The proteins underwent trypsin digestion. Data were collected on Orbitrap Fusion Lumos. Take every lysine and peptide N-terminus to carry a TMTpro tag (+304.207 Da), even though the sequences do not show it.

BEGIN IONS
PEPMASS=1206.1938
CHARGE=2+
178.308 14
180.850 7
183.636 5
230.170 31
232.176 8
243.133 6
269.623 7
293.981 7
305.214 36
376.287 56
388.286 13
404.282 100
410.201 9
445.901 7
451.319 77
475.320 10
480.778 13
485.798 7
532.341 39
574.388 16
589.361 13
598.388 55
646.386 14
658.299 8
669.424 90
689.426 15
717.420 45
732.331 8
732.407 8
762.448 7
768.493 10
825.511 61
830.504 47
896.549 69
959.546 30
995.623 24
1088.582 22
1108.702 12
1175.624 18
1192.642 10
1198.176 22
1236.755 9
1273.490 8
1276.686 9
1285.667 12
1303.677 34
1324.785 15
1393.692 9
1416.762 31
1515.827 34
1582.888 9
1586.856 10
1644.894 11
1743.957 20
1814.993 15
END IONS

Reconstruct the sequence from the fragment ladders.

For precursor m/z 1206.1938 and charge 2+: neutral mass 2410.373 Da.

y series from the C-terminal end, starting value H2O + H+ (19.018):
y1 451.319: +432.301 = K(+304.21)
y2 598.388: +147.069 = F
y3 669.424: +71.036 = A
y4 768.493: +99.069 = V
y5 825.511: +57.018 = G
y6 896.549: +71.038 = A
y7 995.623: +99.074 = V
y8 1108.702: +113.079 = L/I
y9 1236.755: +128.053 = Q
The gap from the last y ion to the whole peptide (MH+) is 1174.63, which corresponds to an unresolved gap

b series, N-terminal residue first, counted from a proton (1.007):
b1 404.282: +403.275 = V with the terminal +304.21
b2 532.341: +128.059 = Q
b3 589.361: +57.020 = G
b4 646.386: +57.025 = G
b5 717.420: +71.034 = A
b6 830.504: +113.084 = L/I
b7 959.546: +129.042 = E
b8 1088.582: +129.036 = E
b9 1175.624: +87.042 = S
b10 1303.677: +128.053 = Q
b11 1416.762: +113.085 = L/I
b12 1515.827: +99.065 = V
b13 1586.856: +71.029 = A

The matched sequence, VQGGALEESQLVAGVAFK, has a theoretical mass of 2410.372 Da. The masses do not tell L from I, so that choice is not read from the ladders.

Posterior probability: 0.99
Fragment matches: [(451.319, "y_1"), (598.388, "y_2"), (669.424, "y_3"), (768.493, "y_4"), (825.511, "y_5"), (896.549, "y_6"), (995.623, "y_7"), (1108.702, "y_8"), (1236.755, "y_9"), (404.282, "b_1"), (532.341, "b_2"), (589.361, "b_3"), (646.386, "b_4"), (717.420, "b_5"), (830.504, "b_6"), (959.546, "b_7"), (1088.582, "b_8"), (1175.624, "b_9"), (1303.677, "b_10"), (1416.762, "b_11"), (1515.827, "b_12"), (1586.856, "b_13"), (1285.667, "b_10-18"), (376.287, "a_1"), (689.426, "a_5"), (243.133, "internal-LE"), (305.214, "cleaved tag")]